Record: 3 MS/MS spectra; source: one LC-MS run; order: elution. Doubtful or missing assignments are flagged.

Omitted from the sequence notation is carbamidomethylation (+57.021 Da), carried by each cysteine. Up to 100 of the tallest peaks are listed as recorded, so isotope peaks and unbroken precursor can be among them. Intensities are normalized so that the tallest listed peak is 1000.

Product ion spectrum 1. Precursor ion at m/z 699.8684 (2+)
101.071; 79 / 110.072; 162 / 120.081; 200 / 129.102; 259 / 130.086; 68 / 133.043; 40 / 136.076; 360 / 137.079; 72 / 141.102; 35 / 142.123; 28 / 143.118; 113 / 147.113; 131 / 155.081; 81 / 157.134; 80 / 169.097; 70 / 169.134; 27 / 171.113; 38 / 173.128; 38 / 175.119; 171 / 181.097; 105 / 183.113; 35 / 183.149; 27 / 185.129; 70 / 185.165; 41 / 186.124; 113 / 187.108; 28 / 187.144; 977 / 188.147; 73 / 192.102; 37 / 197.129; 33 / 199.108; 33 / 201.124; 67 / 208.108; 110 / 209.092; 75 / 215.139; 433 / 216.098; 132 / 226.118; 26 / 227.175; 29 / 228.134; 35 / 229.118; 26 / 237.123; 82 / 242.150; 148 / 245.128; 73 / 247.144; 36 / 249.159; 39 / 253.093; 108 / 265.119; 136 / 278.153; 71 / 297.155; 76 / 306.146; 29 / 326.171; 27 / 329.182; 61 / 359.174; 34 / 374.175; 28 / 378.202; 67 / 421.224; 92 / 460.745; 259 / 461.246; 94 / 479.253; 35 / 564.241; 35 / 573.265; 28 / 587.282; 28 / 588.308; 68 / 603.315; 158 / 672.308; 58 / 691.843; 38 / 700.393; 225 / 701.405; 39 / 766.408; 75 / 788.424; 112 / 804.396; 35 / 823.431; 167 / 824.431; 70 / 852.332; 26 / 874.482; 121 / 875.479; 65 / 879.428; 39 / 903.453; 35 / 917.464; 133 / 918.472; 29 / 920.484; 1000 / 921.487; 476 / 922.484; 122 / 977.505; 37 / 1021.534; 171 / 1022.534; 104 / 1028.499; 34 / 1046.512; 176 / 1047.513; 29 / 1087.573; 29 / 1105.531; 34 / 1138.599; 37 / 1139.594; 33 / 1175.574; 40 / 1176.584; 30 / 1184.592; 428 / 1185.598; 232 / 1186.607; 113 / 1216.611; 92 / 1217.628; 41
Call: TIYTPGS(fo)TVLYR (highly likely, 85%); alternatively none of these (less likely, 15%)
Interpreted peaks:
136.076  imm(Y)
137.079  imm(Y) iso1
155.081  int. PG
171.113  int. TP-CO
173.128  int. TV-CO
175.119  y1
181.097  int. TP-H2O
183.113  int. TV-H2O
187.144  a2
188.147  a2 iso1
197.129  b2-H2O
199.108  int. TP
201.124  int. TV
215.139  b2
237.123  int. YT-CO
265.119  int. YT
378.202  b3
460.745  y8^2
461.246  y8^2 iso1
479.253  b4
766.408  y6
823.431  y7
824.431  y7 iso1
903.453  y8-NH3
920.484  y8
921.487  y8 iso1
922.484  y8 iso2
1021.534  y9
1022.534  y9 iso1
1184.592  y10
1185.598  y10 iso1
1186.607  y10 iso2

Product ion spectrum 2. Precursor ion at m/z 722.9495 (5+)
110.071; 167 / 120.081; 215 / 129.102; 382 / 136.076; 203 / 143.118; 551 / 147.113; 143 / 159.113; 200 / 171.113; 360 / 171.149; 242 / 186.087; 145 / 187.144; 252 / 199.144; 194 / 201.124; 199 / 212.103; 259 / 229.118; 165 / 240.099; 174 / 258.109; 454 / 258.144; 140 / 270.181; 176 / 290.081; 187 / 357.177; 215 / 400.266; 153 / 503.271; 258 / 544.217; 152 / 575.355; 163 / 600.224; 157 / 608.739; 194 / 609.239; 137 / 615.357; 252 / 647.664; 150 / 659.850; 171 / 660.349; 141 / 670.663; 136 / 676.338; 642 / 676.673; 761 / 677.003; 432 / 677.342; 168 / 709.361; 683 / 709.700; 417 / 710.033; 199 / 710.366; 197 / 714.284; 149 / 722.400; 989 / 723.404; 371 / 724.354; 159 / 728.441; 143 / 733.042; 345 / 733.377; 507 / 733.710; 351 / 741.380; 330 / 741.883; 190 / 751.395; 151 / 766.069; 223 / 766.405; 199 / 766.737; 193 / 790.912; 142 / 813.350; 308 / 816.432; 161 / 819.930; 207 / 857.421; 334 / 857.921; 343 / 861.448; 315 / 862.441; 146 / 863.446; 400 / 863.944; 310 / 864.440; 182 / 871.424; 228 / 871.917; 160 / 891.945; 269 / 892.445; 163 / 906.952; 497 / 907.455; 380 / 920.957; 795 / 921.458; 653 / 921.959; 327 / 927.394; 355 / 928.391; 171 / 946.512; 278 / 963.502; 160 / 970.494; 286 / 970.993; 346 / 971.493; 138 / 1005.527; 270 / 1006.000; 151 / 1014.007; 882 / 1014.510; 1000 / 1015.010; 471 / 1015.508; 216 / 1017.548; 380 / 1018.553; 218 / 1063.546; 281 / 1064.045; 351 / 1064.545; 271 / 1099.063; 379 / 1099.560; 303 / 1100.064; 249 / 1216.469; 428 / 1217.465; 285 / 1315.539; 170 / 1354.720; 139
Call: ANEFHDVNCEVVAVSVDSHFSHLAW(diox)INTPRK (highly likely, 90%)
Interpreted peaks:
110.071  imm(H)
120.081  imm(F)
129.102  y1-H2O
143.118  int. VA-CO
147.113  y1
171.113  int. VA
171.149  int. VV-CO
186.087  b2
199.144  int. VV
201.124  int. EV-CO
229.118  int. EV
258.144  int. AVS
270.181  int. VVA
290.081  int. CE
400.266  y3
544.217  b9^2
600.224  b10-NH3^2
608.739  b10^2
609.239  b10^2 iso1
615.357  y5
676.338  y17^3
676.673  y17^3 iso1
677.003  y17^3 iso2
677.342  y17^3 iso3
709.361  y18^3
709.700  y18^3 iso1
710.033  y18^3 iso2
710.366  y18^3 iso3
714.284  b6
728.441  y6
733.042  y19^3
733.377  y19^3 iso1
733.710  y19^3 iso2
751.395  y12^2
766.069  y20^3
766.405  y20^3 iso1
766.737  y20^3 iso2
813.350  b7
819.930  y13^2
863.446  y14^2
863.944  y14^2 iso1
864.440  y14^2 iso2
920.957  y15^2
921.458  y15^2 iso1
921.959  y15^2 iso2
927.394  b8
928.391  b8 iso1
946.512  y7
970.494  y16^2
970.993  y16^2 iso1
971.493  y16^2 iso2
1014.007  y17^2
1014.510  y17^2 iso1
1015.010  y17^2 iso2
1015.508  y17^2 iso3
1017.548  y8
1018.553  y8 iso1
1063.546  y18^2
1064.045  y18^2 iso1
1064.545  y18^2 iso2
1099.063  y19^2
1099.560  y19^2 iso1
1100.064  y19^2 iso2
1216.469  b10
1217.465  b10 iso1
1315.539  b11
1354.720  y11

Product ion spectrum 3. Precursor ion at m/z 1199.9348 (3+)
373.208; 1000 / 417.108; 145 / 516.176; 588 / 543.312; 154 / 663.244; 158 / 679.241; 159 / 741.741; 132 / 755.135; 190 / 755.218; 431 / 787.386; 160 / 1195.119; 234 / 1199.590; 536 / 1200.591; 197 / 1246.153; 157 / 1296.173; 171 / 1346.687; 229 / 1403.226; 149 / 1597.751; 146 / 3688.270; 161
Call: CSEGVFLLTTTPRPVIVEPLEQ(deam)LDDEDGLPEK (less likely, 15%); alternatively CSEGVFLLTTTPR(cit)PVIVEPLEQLDDEDGLPEK (less likely, 10%); alternatively none of these (more likely than not, 75%)
The site of the modification is ambiguous.
Interpreted peaks (top candidate):
373.208  y3
543.312  y5
787.386  y7
1195.119  y21^2
1296.173  y23^2
1346.687  y24^2
1403.226  y25^2

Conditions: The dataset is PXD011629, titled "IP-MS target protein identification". Sample details: material: SDS-PAGE gel band of immunoprecipitate; treatment: immunoprecipitation with monoclonal antibody; extract: antibody pull-down, in-gel digest. Proteins were digested with trypsin. Fragmentation technique: HCD.